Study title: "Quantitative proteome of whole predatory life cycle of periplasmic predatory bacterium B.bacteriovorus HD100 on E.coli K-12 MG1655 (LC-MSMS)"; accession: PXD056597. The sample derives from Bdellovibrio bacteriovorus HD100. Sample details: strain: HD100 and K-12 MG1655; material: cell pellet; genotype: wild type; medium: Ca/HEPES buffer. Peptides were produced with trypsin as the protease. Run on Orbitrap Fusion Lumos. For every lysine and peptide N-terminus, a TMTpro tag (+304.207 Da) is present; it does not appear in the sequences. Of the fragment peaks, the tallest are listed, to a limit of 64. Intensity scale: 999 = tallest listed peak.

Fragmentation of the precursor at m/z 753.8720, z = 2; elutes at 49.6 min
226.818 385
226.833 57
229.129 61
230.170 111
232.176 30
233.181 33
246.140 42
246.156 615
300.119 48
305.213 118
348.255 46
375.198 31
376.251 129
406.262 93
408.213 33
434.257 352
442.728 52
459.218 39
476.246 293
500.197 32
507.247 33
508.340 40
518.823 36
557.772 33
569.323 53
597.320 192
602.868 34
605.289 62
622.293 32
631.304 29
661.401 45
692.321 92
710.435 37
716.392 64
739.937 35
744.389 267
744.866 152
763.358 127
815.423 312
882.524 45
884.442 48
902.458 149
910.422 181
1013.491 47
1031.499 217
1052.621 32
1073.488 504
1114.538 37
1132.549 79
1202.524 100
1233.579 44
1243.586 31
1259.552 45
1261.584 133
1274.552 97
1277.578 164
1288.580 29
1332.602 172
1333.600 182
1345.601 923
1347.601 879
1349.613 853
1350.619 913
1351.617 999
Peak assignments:
mz,ion
246.16,y2
375.20,y3
476.25,y4
605.29,y5
692.32,y6
763.36,y7
910.42,y8
1073.49,y9
434.26,b1
597.32,b2
744.39,b3
815.42,b4
902.46,b5
1031.50,b6
1132.55,b7
1261.58,b8
229.13,y2-NH3
459.22,y4-NH3
884.44,b5-H2O
1013.49,b6-H2O
1114.54,b7-H2O
1243.59,b8-H2O
406.26,a1
569.32,a2
716.39,a3
744.87,p-H2O^2
305.21,whole tag
Call: EYFASETEAR
Reliability: 99%
Chemical formula: C60[13C]7H100N14[15N]2O23 | Precursor error: -1.9 ppm | Matched intensity: 39% | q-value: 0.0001 | Organism: Bdellovibrio bacteriovorus | Measured neutral mass: 1505.729 Da | Residues whose order the peaks leave open: A9-R10